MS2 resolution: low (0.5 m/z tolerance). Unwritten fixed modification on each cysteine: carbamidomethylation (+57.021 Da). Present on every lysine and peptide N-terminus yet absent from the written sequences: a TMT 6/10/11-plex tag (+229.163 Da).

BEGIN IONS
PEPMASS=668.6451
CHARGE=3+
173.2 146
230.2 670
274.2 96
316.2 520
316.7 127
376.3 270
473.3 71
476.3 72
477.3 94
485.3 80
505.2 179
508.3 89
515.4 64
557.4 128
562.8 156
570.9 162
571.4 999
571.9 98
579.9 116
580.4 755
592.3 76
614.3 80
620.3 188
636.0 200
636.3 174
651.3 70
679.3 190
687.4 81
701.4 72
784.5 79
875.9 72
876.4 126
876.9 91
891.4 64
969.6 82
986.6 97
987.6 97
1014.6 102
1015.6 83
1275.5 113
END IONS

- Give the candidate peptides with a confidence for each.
  1) ERGPPPS(+79.97)EPY(+79.97)EK (confidence 0.90)

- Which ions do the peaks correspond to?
  571.4 y6^2
580.4 b8^2
376.3 y1
636.0 precursor-H3PO4^3
505.2 y2
579.9 b9-H3PO4^2
701.4 b10-H3PO4^2
651.3 b4-H2O
515.4 b2